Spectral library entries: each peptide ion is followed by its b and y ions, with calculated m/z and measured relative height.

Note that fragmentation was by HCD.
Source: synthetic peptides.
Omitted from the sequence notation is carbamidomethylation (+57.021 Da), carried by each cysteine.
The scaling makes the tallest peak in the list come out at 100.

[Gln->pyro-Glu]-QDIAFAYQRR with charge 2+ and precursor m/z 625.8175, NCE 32
-----
175.119/21 <y1>
227.066/1 <b2>
331.220/2 <y2>
340.150/31 <b3>
347.193/5 <y5^2+>
411.187/40 <b4>
420.727/6 <y6^2+>
456.246/12 <y7^2+>
459.279/2 <y3>
512.788/100 <y8^2+>
558.256/13 <b5>
570.301/1 <y9^2+>
622.342/3 <y4>
629.293/6 <b6>
693.379/6 <y5>
840.448/3 <y6>
911.485/1 <y7>
1076.516/8 <b9>
-----

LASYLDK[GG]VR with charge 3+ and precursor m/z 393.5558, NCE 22
-----
175.119/19 <y1>
185.128/50 <b2>
258.666/6 <y3^2+>
272.160/9 <b3>
274.187/30 <y2>
316.180/4 <y4^2+>
372.722/29 <y5^2+>
435.224/11 <b4>
454.253/30 <y6^2+>
497.769/56 <y7^2+>
516.325/31 <y3>
533.288/52 <y8^2+>
548.308/3 <b5>
631.352/100 <y4>
744.436/90 <y5>
907.500/9 <y6>
-----

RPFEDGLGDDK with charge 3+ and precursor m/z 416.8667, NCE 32
-----
147.113/22 <y1>
189.087/2 <y3^2+>
217.598/1 <y4^2+>
254.161/44 <b2>
262.140/66 <y2>
274.140/2 <y5^2+>
351.664/2 <b6^2+>
377.167/11 <y3>
401.230/42 <b3>
434.188/100 <y4>
530.272/19 <b4>
547.272/11 <y5>
604.294/14 <y6>
645.299/23 <b5>
702.321/61 <b6>
719.321/8 <y7>
848.363/1 <y8>
-----

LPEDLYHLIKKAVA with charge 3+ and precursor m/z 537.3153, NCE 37
-----
189.123/71 <y2>
211.144/69 <b2>
260.160/14 <y3>
388.255/65 <y4>
434.714/38 <b7^2+>
440.292/53 <y8^2+>
455.214/100 <b4>
516.350/62 <y5>
521.824/29 <y9^2+>
568.298/16 <b5>
578.366/38 <y10^2+>
629.434/74 <y6>
635.880/65 <y11^2+>
700.401/88 <y12^2+>
742.519/45 <y7>
748.927/60 <y13^2+>
868.420/69 <b7>
879.577/26 <y8>
981.504/47 <b8>
1042.641/19 <y9>
-----

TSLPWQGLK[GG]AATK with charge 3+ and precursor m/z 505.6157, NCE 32
-----
147.113/11 <y1>
189.087/30 <b2>
248.160/11 <y2>
302.171/2 <b3>
316.690/2 <y5^2+>
319.198/9 <y3>
373.232/3 <y6^2+>
390.235/17 <y4>
399.224/3 <b4>
401.743/3 <y7^2+>
558.812/11 <y9^2+>
598.825/15 <b10^2+>
607.338/100 <y10^2+>
632.373/23 <y5>
663.880/23 <y11^2+>
745.457/8 <y6>
802.478/61 <y7>
930.537/37 <y8>
1116.616/14 <y9>
1213.669/5 <y10>
-----

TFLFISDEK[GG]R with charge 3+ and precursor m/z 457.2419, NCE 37
-----
175.119/19 <y1>
249.123/55 <b2>
362.207/21 <b3>
417.257/27 <y2>
431.225/1 <y6^2+>
509.276/2 <b4>
546.299/36 <y3>
661.326/26 <y4>
748.358/100 <y5>
861.442/44 <y6>
1008.511/14 <y7>
-----

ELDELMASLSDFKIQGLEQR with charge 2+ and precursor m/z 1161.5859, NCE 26
-----
303.178/33 <y2>
602.326/67 <y5>
730.384/67 <y6>
843.468/67 <y7>
918.488/33 <y16^2+>
983.009/67 <y17^2+>
1118.632/100 <y9>
1320.691/67 <y11>
1520.807/33 <y13>
1592.788/33 <b14>
-----

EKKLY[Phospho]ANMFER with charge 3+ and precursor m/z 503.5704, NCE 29
-----
175.119/15 <y1>
226.119/4 <y3^2+>
291.639/7 <y4^2+>
304.162/25 <y2>
371.680/3 <b5^2+>
407.199/3 <b6^2+>
451.230/100 <y3>
464.220/4 <b7^2+>
499.324/3 <b4>
529.741/1 <b8^2+>
582.270/70 <y4>
626.283/11 <y9^2+>
690.331/1 <y10^2+>
696.313/22 <y5>
742.354/3 <b5>
767.350/10 <y6>
813.391/10 <b6>
927.434/5 <b7>
1010.380/3 <y7>
-----

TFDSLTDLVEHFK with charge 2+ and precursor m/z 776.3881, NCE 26
-----
147.113/9 <y1>
249.123/32 <b2>
294.181/17 <y2>
364.150/29 <b3>
431.240/20 <y3>
451.182/18 <b4>
551.301/3 <y9^2+>
560.283/28 <y4>
564.266/13 <b5>
594.817/16 <y10^2+>
652.330/47 <y11^2+>
659.351/22 <y5>
665.314/6 <b6>
725.864/18 <y12^2+>
772.435/21 <y6>
780.341/9 <b7>
887.462/39 <y7>
893.425/8 <b8>
988.510/100 <y8>
992.494/4 <b9>
1101.594/23 <y9>
1121.536/4 <b10>
1188.626/32 <y10>
1258.595/9 <b11>
1303.653/57 <y11>
1405.663/3 <b12>
-----

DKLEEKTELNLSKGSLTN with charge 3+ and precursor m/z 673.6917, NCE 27
-----
133.061/100 <y1>
234.108/58 <y2>
244.129/45 <b2>
347.193/4 <y3>
357.213/25 <b3>
410.232/3 <y8^2+>
422.724/2 <b7^2+>
467.254/2 <y9^2+>
486.256/15 <b4>
487.245/10 <b8^2+>
491.246/5 <y5>
523.796/2 <y10^2+>
543.787/17 <b9^2+>
588.317/1 <y11^2+>
600.809/15 <b10^2+>
615.298/11 <b5>
619.341/12 <y6>
657.351/19 <b11^2+>
700.867/5 <b12^2+>
702.888/8 <y13^2+>
706.373/55 <y7>
743.393/7 <b6>
764.914/5 <b13^2+>
767.410/17 <y14^2+>
793.425/4 <b14^2+>
819.457/25 <y8>
831.931/35 <y15^2+>
836.941/8 <b15^2+>
844.441/5 <b7>
888.473/70 <y16^2+>
893.483/24 <b16^2+>
933.500/21 <y9>
944.007/36 <b17^2+>
973.484/6 <b8>
1046.584/6 <y10>
1086.568/5 <b9>
1175.627/1 <y11>
1200.611/2 <b10>
1276.674/2 <y12>
-----

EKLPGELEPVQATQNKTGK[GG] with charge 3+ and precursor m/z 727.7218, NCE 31
-----
258.145/31 <b2>
261.156/18 <y1>
318.177/23 <y2>
371.229/100 <b3>
395.214/3 <y6^2+>
419.225/16 <y3>
445.738/6 <y7^2+>
448.740/4 <b8^2+>
481.257/4 <y8^2+>
497.266/12 <b9^2+>
525.303/3 <b5>
545.286/5 <y9^2+>
546.800/3 <b10^2+>
547.320/20 <y4>
610.830/7 <b11^2+>
643.347/31 <y11^2+>
646.348/7 <b12^2+>
654.346/10 <b6>
661.363/44 <y5>
696.872/4 <b13^2+>
707.868/4 <y12^2+>
767.430/12 <b7>
789.421/19 <y6>
890.469/54 <y7>
896.472/54 <b8>
905.968/94 <y16^2+>
961.506/63 <y8>
962.510/41 <y17^2+>
1089.565/21 <y9>
1092.594/25 <b10>
1285.686/24 <y11>
-----

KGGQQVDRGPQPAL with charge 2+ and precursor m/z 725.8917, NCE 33
-----
132.102/1 <y1>
186.124/9 <b2>
203.139/10 <y2>
243.145/4 <b3>
300.192/97 <y3>
371.204/8 <b4>
428.250/1 <y4>
435.233/2 <b8^2+>
463.744/7 <b9^2+>
499.262/7 <b5>
512.270/14 <b10^2+>
525.303/3 <y5>
576.299/100 <b11^2+>
582.325/4 <y6>
598.331/9 <b6>
604.823/2 <y11^2+>
624.826/22 <b12^2+>
660.344/51 <b13^2+>
661.844/1 <y13^2+>
713.358/16 <b7>
738.426/28 <y7>
853.453/25 <y8>
869.459/8 <b8>
926.480/5 <b9>
952.521/21 <y9>
1080.580/18 <y10>
1151.592/39 <b11>
1208.638/3 <y11>
1265.660/10 <y12>
1322.681/26 <y13>
-----